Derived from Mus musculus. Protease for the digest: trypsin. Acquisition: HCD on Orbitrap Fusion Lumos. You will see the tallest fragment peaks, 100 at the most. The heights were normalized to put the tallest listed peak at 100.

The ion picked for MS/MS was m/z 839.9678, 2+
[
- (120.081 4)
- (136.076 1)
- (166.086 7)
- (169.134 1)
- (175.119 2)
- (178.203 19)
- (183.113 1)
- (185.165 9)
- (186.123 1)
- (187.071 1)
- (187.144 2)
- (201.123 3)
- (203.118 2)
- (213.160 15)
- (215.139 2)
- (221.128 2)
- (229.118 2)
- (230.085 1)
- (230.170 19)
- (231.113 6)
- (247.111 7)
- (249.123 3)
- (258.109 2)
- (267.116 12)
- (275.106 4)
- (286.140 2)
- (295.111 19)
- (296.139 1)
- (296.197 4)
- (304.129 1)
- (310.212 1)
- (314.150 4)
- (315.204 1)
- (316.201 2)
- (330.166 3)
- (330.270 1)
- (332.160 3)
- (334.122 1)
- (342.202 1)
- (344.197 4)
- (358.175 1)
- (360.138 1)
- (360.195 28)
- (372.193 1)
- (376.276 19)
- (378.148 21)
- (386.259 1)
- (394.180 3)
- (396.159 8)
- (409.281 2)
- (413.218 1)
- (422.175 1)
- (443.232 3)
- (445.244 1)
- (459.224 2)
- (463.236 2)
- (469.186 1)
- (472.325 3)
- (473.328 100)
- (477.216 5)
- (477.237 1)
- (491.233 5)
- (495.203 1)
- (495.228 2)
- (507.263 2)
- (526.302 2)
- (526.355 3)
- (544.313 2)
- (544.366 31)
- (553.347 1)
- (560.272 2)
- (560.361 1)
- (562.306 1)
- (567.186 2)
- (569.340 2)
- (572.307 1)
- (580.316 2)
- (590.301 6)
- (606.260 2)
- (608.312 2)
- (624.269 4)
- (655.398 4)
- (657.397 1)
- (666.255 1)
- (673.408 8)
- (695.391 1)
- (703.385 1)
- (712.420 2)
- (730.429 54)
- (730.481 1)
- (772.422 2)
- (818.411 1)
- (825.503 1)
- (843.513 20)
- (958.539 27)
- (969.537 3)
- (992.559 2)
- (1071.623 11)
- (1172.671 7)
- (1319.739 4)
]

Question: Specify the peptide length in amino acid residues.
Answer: It contains 13 residues.

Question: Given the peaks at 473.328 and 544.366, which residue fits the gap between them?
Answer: They sit 71.038 apart, and that matches alanine (A) (residue mass 71.037).

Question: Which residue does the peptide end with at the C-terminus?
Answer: K (lysine).

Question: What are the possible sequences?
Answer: IVM(+15.99)FTIDIGEAPK(+229.16) (99%)

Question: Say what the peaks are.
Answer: imm(F) 120.081, a(2) 185.165, internal GE 187.071, internal TI-CO 187.144, internal ID-CO 201.123, b(2) 213.160, internal TI 215.139, internal FT-CO 221.128, internal ID 229.118, intact tag 230.170, internal FT-H2O 231.113, internal VM(+15.99) 247.111, internal FT 249.123, internal GEA 258.109, internal M(+15.99)F-CO 267.116, internal DIG 286.140, internal M(+15.99)F 295.111, b(3)-CH4SO 296.197, internal TID 330.166, internal IDI 342.202, b(3) 360.195, y(1) 376.276, internal M(+15.99)FT-H2O 378.148, internal VM(+15.99)F 394.180, internal M(+15.99)FT 396.159, y(2) 473.328, internal FTID 477.237, internal VM(+15.99)FT 495.228, b(4) 507.263, y(3)-H2O 526.355, b(5)-CH4SO 544.313, y(3) 544.366, a(5) 580.316, b(5)-H2O 590.301, b(5) 608.312, y(4)-H2O 655.398, b(6)-CH4SO 657.397, y(4) 673.408, b(6)-H2O 703.385, y(5)-H2O 712.420, y(5) 730.429, b(7)-CH4SO 772.422, b(7)-H2O 818.411, y(6)-H2O 825.503, y(6) 843.513, y(7) 958.539, y(8) 1071.623, y(9) 1172.671, y(10) 1319.739

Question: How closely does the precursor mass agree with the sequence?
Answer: Error in ppm: -0.2 (calculated m/z 839.9680).

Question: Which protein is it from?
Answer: Transmembrane emp24 domain-containing protein 2 (Tmed2, Q9R0Q3), residues 105 to 117.

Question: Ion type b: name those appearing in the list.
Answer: b2, b3, b4 and b5.